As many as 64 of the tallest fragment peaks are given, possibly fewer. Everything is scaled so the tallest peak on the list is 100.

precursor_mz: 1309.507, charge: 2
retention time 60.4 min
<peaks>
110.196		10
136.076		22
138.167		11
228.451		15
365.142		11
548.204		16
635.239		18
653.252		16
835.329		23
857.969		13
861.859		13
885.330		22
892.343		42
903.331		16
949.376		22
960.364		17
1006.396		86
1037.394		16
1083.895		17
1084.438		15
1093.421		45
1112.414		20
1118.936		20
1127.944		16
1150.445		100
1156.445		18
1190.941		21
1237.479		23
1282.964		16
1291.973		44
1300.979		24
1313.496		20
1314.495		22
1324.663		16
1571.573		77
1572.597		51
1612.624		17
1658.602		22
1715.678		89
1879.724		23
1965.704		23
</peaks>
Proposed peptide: GSYGSGGSSYGSGGGSYGSGGGGGGHGSYGSG
Est. probability: 0.90
Modifications: none | Monoisotopic mass: 2616.9974 Da | Share of listed intensity explained: 63% | Source protein: Keratin, type II cytoskeletal 1 (KRT1, P04264) | Measured neutral mass: 2616.999 Da | Residues whose order the peaks leave open: G1-S2, Y3-G4, S5-S8, S9-Y10, S12-S16, G23-G32
Interpreted peaks:
- imm(Y), 136.076
- b4, 365.142
- b7-H2O, 548.204
- b8-H2O, 635.239
- b8, 653.252
- y10, 835.329
- b10-H2O, 885.330
- y11, 892.343
- b10, 903.331
- y12, 949.376
- b11, 960.364
- y13, 1006.396
- b26-H2O^2+, 1037.394
- y14, 1093.421
- y15, 1150.445
- b29-H2O^2+, 1190.941
- y30^2+, 1237.479
- precursor-NH3^2+, 1300.979
- y16, 1313.496
- y16 iso1, 1314.495
- b19, 1612.624
- y22, 1715.678
- b24-H2O, 1879.724

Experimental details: Taxonomy: Homo sapiens. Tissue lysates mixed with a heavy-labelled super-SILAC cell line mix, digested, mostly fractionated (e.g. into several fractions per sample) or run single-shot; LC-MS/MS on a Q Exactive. How were the ions fragmented? By HCD.